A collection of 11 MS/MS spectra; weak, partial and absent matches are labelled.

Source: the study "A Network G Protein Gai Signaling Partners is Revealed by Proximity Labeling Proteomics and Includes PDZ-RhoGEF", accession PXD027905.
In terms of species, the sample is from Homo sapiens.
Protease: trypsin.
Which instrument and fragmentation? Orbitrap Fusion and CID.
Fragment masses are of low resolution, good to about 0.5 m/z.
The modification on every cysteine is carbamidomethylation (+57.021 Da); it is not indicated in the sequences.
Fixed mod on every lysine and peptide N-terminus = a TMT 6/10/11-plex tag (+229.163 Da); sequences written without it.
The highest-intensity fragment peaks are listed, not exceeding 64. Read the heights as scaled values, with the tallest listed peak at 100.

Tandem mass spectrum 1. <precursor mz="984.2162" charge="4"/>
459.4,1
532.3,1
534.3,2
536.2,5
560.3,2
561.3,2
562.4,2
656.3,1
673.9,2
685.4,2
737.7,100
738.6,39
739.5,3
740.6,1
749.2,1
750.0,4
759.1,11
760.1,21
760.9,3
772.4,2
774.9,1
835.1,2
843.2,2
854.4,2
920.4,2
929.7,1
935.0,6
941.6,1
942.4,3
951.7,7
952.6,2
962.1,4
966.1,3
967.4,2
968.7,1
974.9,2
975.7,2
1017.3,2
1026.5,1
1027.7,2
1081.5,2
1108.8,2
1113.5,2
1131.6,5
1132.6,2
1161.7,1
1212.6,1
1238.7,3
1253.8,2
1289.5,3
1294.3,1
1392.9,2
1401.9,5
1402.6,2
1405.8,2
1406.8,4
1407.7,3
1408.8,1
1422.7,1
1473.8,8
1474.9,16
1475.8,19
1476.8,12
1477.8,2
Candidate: VGVEASEETPQTSSSSARPGTPSDHQSQEASQFER selected as M+1, probability 0.90
Annotation: 737.7: y6, 738.6: y6+i, 1401.9: y26²⁺, 1131.6: b9, 1238.7: y23²⁺, 1132.6: b9+i, 1081.5: y9, 685.4: b5

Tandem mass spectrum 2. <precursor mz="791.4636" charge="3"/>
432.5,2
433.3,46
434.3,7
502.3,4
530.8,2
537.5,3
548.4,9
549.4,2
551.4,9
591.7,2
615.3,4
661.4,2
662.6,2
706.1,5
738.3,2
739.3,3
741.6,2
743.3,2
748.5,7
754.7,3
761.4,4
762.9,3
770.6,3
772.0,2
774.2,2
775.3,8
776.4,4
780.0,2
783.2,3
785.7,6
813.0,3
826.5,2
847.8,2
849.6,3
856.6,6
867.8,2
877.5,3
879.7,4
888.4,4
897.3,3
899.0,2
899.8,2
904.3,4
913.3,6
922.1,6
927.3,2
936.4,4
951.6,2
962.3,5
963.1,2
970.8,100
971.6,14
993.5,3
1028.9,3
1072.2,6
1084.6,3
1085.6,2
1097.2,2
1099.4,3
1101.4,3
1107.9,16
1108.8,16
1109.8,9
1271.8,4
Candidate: SANICIGRPVLLTSLN(+0.98)GK, probability 0.99
Annotation: 970.8: b16²⁺, 433.3: y2, 551.4: b8²⁺, 548.4: y3, 775.3: b5, 748.5: y5, 434.3: y2+i, 856.6: b14²⁺, 1271.8: y10, 502.3: b3, 776.4: b5+i, 615.3: b4, 888.4: b6, 879.7: y14²⁺, 813.0: b13²⁺, 849.6: y6, 661.4: y4, 549.4: y3+i

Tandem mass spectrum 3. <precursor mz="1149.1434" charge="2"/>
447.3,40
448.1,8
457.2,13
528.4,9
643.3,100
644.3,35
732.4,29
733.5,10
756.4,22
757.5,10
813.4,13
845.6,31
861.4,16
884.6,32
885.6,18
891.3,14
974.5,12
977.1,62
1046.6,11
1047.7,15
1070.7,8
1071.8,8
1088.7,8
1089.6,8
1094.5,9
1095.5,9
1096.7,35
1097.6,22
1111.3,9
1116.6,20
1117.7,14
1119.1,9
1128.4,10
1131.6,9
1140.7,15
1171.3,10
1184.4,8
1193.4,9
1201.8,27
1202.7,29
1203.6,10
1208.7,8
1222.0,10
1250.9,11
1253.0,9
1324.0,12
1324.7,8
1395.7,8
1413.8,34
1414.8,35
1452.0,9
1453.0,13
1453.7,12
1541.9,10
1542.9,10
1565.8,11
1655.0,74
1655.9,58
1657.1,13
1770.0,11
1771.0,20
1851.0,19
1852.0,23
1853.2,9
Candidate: VQAN(+0.98)LGAPDINIEGLDAK, probability 0.99
Annotation: 643.3: b4, 1655.0: y14, 1655.9: y14+i, 447.3: y2, 644.3: b4+i, 1414.8: y11+i, 1096.7: b9, 1413.8: y11, 884.6: b7, 732.4: y5, 1201.8: y9, 1852.0: b16+i, 756.4: b5, 1097.6: b9+i, 1851.0: b16, 885.6: b7+i, 861.4: y6, 813.4: b6, 457.2: b2, 974.5: y7, 1565.8: b13, 1770.0: y15, 733.5: y5+i, 757.5: b5+i, 1541.9: y13, 1542.9: y13+i, 528.4: b3, 1088.7: y8, 1070.7: y8-H2O

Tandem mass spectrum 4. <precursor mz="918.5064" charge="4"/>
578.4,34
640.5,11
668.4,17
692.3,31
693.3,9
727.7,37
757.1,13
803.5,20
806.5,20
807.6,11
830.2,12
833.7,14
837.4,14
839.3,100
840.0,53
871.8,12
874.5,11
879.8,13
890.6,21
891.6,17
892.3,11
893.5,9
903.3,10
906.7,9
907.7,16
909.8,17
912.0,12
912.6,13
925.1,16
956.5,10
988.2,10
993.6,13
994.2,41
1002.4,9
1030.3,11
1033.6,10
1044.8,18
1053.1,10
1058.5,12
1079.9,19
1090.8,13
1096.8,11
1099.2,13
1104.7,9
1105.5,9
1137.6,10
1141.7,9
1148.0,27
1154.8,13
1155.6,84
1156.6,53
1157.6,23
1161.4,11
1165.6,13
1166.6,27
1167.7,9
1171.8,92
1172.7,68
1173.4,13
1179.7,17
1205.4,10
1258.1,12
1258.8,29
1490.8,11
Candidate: EMSDNLNQTVEKPNVKPPASYTYK selected as M+1, probability 0.98
Annotation: 839.3: b16³⁺, 1155.6: y8, 1156.6: y8+i, 727.7: y13³⁺, 578.4: y8²⁺, 692.3: b4, 890.6: y5, 806.5: b5 or y10²⁺, 803.5: y4, 1079.9: b15²⁺, 1090.8: y13²⁺, 757.1: y9²⁺, 1058.5: y7, 1030.3: b14²⁺, 1490.8: b11, 640.5: y3, 1033.6: b7, 693.3: b4+i

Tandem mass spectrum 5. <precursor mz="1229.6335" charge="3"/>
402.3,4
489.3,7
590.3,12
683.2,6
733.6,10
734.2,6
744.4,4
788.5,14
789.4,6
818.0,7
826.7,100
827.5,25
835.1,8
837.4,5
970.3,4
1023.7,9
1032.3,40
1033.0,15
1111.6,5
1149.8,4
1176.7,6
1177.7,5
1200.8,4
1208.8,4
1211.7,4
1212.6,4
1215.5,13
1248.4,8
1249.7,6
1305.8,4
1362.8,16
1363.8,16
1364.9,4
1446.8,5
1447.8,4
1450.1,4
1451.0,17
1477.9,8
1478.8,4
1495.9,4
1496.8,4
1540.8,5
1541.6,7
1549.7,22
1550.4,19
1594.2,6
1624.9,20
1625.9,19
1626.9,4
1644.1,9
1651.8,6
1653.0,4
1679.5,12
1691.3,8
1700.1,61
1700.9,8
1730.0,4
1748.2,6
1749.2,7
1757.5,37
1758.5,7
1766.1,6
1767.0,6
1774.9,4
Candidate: TASTPTPPQTGGGLEPQAN(+0.98)GETPQVAVIVRPDDR, probability 0.85 or something unlisted, probability 0.15
Annotation: 826.7: y15²⁺, 1032.3: y19²⁺, 1549.7: y30²⁺, 1624.9: b15, 1625.9: b15+i, 788.5: b6, 590.3: b4, 733.6: y13²⁺, 1023.7: y9-NH3 or y19-NH3²⁺, 1477.9: b14-H2O, 489.3: b3, 789.4: b6+i, 1651.8: y15, 1111.6: b21²⁺, 1653.0: y15+i, 402.3: b2, 1211.7: b10, 1496.8: b14+i, 1495.9: b14

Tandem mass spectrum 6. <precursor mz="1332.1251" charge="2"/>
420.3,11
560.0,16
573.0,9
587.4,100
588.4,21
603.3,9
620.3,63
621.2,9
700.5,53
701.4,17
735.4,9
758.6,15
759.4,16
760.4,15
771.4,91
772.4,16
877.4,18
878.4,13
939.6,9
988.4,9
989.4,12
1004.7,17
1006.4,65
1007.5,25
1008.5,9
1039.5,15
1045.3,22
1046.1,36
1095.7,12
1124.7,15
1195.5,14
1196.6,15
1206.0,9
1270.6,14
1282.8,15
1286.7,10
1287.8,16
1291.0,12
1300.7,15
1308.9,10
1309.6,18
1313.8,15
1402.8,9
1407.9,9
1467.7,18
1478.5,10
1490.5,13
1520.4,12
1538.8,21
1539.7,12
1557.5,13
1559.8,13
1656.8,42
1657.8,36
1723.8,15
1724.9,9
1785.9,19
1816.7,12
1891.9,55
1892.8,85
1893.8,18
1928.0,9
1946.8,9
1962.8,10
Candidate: NAGDLAPAGGAASASTDEAADAESGTR selected as M+1, probability 0.99
Annotation: 587.4: b4, 771.4: b6, 1006.4: y10, 620.3: y6, 1891.9: y21, 700.5: b5, 1656.8: b17, 1657.8: b17+i, 1007.5: y10+i, 588.4: b4+i, 1538.8: y16, 1785.9: b18, 1467.7: y15, 1309.6: y13, 877.4: y9, 701.4: b5+i, 772.4: b6+i, 1723.8: y19, 1282.8: b13, 1124.7: b11, 1195.5: b12, 878.4: y9+i, 989.4: y10-NH3, 1539.7: y16+i, 420.3: y4, 1962.8: y22, 1928.0: b20, 1724.9: y19+i, 735.4: y7, 988.4: y10-H2O, 621.2: y6+i, 603.3: y6-NH3, 939.6: b8

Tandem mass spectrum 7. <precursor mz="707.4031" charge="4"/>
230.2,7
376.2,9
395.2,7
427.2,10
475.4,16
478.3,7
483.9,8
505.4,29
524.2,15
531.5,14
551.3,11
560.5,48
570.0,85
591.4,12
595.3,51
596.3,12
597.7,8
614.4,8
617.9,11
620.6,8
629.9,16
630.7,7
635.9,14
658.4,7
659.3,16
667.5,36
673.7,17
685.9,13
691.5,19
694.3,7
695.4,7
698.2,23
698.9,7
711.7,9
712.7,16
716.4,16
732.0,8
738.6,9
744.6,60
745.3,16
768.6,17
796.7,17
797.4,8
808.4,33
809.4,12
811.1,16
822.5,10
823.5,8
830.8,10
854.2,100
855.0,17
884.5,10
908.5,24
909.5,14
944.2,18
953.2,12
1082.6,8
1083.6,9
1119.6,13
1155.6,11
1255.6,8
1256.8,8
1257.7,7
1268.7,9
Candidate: KERPIILDPADPTLNVAEGYR selected as M+1, probability 0.99
Annotation: 854.2: b11²⁺, 570.0: b11³⁺, 744.6: b16³⁺, 595.3: y5, 560.5: y10²⁺, 808.4: y7, 944.2: b13-H2O²⁺, 796.7: b10²⁺, 673.7: b14³⁺, 716.4: b2, 712.7: b8²⁺, 524.2: y4, 635.9: b13³⁺, 531.5: b10³⁺, 1119.6: y10, 809.4: y7+i, 596.3: y5+i, 953.2: b13²⁺, 617.9: y11²⁺, 711.7: b15³⁺, 1082.6: b5, 694.3: y6, 395.2: y3

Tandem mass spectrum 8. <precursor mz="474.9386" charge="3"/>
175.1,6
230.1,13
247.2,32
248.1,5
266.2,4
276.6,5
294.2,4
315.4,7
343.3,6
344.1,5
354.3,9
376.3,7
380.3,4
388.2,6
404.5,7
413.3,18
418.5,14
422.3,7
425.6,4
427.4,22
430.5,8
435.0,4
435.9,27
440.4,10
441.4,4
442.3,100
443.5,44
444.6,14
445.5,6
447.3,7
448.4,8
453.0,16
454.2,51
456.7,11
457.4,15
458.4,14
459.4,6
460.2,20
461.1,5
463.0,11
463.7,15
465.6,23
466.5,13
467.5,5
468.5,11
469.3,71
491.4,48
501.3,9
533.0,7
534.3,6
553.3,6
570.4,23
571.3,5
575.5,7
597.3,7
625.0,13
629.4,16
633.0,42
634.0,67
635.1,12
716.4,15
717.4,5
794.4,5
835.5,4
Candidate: SALQSHQPVAR, probability 0.99
Annotation: 442.3: y4, 469.3: precursor-H2O³⁺, 491.4: b7²⁺, 570.4: y5, 427.4: b6²⁺, 629.4: b4, 716.4: b5, 418.5: b6-H2O²⁺, 625.0: b10²⁺, 354.3: y6²⁺, 501.3: b3, 388.2: b2, 175.1: y1, 717.4: b5+i, 571.3: y5+i, 794.4: y7, 835.5: b6-H2O

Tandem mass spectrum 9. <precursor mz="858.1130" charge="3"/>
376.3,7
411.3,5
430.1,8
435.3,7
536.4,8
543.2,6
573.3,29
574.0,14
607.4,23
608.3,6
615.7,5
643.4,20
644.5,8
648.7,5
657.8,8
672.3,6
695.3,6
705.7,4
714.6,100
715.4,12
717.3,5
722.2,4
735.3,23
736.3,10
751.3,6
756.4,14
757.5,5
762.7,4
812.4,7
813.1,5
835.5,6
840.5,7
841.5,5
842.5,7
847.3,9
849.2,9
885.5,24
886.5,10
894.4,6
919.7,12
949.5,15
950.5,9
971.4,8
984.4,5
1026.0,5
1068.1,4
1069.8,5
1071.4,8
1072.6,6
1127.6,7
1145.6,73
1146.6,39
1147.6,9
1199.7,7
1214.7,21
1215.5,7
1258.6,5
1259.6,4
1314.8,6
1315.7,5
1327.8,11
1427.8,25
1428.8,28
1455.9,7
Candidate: NEAVLEWDQLPVDVQN(+0.98)GFIR, probability 0.90
Annotation: 714.6: b10²⁺, 1145.6: y10, 1146.6: y10+i, 573.3: y10²⁺, 1428.8: b10+i, 1427.8: b10, 885.5: b6, 607.4: y5, 735.3: y6, 643.4: b4, 949.5: y8, 756.4: b5, 919.7: b14²⁺, 886.5: b6+i, 736.3: y6+i, 950.5: y8+i, 1071.4: b7, 536.4: b7²⁺, 644.5: b4+i, 812.4: b12²⁺, 1127.6: y10-H2O, 1199.7: b19²⁺, 435.3: y3, 1072.6: b7+i, 1314.8: b9, 608.3: y5+i, 751.3: y13²⁺, 835.5: y14-H2O²⁺, 757.5: b5+i, 1258.6: y11, 1315.7: b9+i, 1259.6: y11+i

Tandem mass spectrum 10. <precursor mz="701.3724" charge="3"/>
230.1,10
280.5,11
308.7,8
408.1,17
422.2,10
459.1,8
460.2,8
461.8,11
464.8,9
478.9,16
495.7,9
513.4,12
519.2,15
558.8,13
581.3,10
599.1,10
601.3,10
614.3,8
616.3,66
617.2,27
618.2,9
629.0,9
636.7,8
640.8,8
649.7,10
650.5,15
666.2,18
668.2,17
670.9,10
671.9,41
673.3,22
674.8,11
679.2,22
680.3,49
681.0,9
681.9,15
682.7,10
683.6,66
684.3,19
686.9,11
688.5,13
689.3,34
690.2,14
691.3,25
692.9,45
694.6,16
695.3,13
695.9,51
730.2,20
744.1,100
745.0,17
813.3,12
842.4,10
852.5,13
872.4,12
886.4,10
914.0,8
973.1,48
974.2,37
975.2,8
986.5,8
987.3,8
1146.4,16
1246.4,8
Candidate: not identified

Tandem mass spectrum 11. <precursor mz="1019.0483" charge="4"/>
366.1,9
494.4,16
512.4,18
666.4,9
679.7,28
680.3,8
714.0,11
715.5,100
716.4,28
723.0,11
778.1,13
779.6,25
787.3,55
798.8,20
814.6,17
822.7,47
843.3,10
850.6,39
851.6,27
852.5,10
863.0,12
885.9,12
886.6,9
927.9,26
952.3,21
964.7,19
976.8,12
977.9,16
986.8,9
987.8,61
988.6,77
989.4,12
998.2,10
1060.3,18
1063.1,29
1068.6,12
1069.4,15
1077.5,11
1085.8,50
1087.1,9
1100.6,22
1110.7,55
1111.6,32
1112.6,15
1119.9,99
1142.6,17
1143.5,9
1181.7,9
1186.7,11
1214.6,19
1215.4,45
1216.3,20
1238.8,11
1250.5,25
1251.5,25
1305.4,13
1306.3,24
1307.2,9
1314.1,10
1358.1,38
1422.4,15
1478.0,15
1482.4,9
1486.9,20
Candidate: GPGAPGLAHLQESQAGSDTDVEEGKAPQAVPLEK selected as M+2, probability 0.95
Annotation: 715.5: y4, 1119.9: b30³⁺, 987.8: b9, 1110.7: y8, 787.3: b14²⁺, 822.7: b15²⁺, 850.6: b8, 1358.1: y22²⁺, 1111.6: y8+i, 679.7: b12²⁺, 716.4: y4+i, 851.6: b8+i, 927.9: y13²⁺, 779.6: b7, 1250.5: y20²⁺, 1100.6: b10 or b21-H2O²⁺, 952.3: b18²⁺, 798.8: y11²⁺, 1214.6: y19²⁺, 1060.3: b20²⁺, 512.4: b4, 814.6: y5, 1142.6: y17²⁺, 494.4: b4-H2O or b9²⁺, 1422.4: y23²⁺, 723.0: b13²⁺, 1238.8: b23²⁺, 1314.1: y21²⁺, 1181.7: y9, 666.4: b6